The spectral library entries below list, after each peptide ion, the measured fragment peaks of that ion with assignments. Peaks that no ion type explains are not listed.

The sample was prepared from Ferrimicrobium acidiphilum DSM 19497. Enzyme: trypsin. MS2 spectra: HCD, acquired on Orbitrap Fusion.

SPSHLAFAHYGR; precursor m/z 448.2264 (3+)
157.0967:44 <a2>
175.1194:37 <y1>
185.0925:31 <b2>
225.0991:46 <internal SH>
266.6360:52 <y4(2+)>
386.8645:41 <y10(3+)>
395.2043:89 <y3>
419.2164:100 <y11(3+)>
419.5509:100 <y11(3+)+i>
532.2642:51 <y4>
536.2798:37 <y9(2+)>
536.7791:45 <y9(2+)+i>
579.7977:69 <y10(2+)>
603.3004:49 <y5>
750.3683:53 <y6>
821.4032:40 <y7>
Chance of being right: 99%

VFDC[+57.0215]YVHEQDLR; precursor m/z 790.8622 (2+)
219.1489:16 <a2>
247.1443:8 <b2>
288.2028:100 <y2>
510.1974:11 <internal HEQD>
530.2698:7 <y8(2+)>
531.2906:11 <y4>
538.1986:9 <internal DC[+57.0215]YV>
610.2793:31 <y9(2+)>
660.3293:35 <y5>
667.7952:56 <y10(2+)>
685.2695:11 <b5>
741.3290:45 <y11(2+)>
781.8641:12 <precursor-18(2+)>
782.3577:24 <precursor-17(2+)>
784.3294:13 <b6>
797.3917:93 <y6>
896.4572:41 <y7>
921.3939:19 <b7>
1050.4458:15 <b8>
1059.5234:25 <y8>
1178.4749:7 <b9>
1219.5461:18 <y9>
1293.5194:91 <b10>
1334.5753:40 <y10>
1406.6014:7 <b11>
Chance of being right: 99%